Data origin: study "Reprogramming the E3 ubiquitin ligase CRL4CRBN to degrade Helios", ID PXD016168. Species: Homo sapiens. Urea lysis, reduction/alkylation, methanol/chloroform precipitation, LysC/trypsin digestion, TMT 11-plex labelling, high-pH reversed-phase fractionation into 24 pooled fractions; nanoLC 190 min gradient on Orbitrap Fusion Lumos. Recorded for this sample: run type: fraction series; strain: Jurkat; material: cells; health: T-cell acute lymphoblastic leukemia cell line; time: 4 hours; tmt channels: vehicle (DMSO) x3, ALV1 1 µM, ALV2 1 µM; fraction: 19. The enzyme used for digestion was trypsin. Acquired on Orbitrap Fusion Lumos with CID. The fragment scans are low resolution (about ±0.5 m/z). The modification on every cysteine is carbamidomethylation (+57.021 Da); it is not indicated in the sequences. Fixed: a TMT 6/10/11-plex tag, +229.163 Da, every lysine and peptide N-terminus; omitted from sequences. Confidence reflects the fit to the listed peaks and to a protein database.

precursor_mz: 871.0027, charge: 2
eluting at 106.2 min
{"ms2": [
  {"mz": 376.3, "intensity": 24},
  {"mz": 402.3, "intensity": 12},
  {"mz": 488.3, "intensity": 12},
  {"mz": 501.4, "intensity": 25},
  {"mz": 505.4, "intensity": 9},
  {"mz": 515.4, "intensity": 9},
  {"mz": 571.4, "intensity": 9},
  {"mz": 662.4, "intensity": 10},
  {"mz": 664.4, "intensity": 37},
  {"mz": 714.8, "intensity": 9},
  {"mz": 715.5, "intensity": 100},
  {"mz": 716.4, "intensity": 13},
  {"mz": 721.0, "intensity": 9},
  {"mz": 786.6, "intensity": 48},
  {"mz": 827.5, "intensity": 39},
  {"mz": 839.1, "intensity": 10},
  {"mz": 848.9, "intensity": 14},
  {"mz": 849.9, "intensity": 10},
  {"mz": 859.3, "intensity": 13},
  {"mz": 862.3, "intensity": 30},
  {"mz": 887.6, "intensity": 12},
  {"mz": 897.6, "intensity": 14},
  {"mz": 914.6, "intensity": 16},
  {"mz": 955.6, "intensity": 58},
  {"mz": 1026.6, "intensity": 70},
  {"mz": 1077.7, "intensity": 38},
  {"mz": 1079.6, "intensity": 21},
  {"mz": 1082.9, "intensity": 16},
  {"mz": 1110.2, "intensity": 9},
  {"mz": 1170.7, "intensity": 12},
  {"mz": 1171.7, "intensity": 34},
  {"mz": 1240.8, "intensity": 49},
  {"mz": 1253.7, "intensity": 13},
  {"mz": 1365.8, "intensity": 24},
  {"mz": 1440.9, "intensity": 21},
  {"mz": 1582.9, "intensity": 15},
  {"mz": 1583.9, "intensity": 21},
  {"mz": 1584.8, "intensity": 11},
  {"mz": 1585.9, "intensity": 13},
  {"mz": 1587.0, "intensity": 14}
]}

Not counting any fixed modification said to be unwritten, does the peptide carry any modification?
Nope.

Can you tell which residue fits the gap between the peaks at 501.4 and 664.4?
Gap of 163.0 observed, consistent with residue mass 163.1 for tyrosine (Y).

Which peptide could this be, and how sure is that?
ATVYYQAPLEK
Confidence: high

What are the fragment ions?
y1 376.3, b2 402.3, y2-NH3 488.3, b3 501.4, y2 505.4, b4 664.4, y4 715.5, y4 13C 716.4, y10(2+) 721.0, y5 786.6, b5 827.5, precursor-H2O(2+) 862.3, y6-NH3 897.6, y6 914.6, b6 955.6, b7 1026.6, y7 1077.7, y8 1240.8, b10 1365.8, y10 1440.9

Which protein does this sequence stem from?
ATPase family AAA domain-containing protein 2 (ATAD2, Q6PL18), residues 301 to 311.

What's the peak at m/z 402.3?
m/z 402.3: b2, the first 2 residues (AT), charge 1+.

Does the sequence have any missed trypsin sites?
There are none.

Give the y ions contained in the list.
y1, y2, y4, y5, y6, y7, y8 and y10.